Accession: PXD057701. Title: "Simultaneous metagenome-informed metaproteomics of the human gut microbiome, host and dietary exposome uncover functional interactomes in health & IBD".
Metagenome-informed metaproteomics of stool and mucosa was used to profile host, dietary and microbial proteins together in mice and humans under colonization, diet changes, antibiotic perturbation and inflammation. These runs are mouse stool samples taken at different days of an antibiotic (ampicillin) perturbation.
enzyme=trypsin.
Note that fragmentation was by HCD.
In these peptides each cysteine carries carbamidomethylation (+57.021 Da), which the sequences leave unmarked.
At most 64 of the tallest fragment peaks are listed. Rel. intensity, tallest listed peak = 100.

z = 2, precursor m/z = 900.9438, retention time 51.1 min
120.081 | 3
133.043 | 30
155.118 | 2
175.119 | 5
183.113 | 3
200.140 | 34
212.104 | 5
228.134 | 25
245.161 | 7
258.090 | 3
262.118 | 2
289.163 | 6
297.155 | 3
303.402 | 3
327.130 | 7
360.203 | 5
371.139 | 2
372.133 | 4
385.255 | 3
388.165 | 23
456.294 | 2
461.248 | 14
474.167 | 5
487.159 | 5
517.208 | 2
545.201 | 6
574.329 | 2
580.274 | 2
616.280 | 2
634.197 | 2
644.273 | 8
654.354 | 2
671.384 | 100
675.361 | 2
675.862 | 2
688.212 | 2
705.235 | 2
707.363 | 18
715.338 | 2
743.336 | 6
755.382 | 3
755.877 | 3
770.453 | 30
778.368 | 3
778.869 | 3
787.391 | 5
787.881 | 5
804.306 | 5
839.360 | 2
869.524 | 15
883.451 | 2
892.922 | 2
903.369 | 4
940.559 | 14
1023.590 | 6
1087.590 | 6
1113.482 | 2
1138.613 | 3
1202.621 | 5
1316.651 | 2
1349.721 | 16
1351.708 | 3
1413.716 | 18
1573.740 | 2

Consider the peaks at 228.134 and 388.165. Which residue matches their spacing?
The observed gap, 160.031, agrees with the residue mass of cysteine (C) with carbamidomethylation, 160.031.

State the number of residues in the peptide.
Number of residues: 16.

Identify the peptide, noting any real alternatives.
NICPNDM[+15.9949]AVVPITANR (confident)

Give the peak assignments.
  671.384 y6
  200.140 a2
  770.453 y7
  133.043 immonium C(cam)
  228.134 b2
  388.165 b3
  1413.716 y13
  707.363 y13++
  1349.721 y13-CH4SO
  869.524 y8
  940.559 y9
  461.248 y4
  644.273 internal-PNDM[+15.9949]AV
  327.130 internal-PND
  1023.590 y10-CH4SO
  1087.590 y10
  545.201 internal-PNDM[+15.9949]A
  289.163 y2
  487.159 internal-CPND
  474.167 internal-PNDM[+15.9949]
  212.104 internal-PN
  175.119 y1
  360.203 y3
  1202.621 y11
  372.133 internal-CPN
  778.869 y14-NH3++
  778.368 y14-H2O++
  258.090 internal-CP
  1316.651 y12
  654.354 y6-NH3
  675.862 y13-CH4SO++ iso1
  574.329 y5
  1573.740 y14
  371.139 b3-NH3
  675.361 y13-CH4SO++
  1113.482 b10-NH3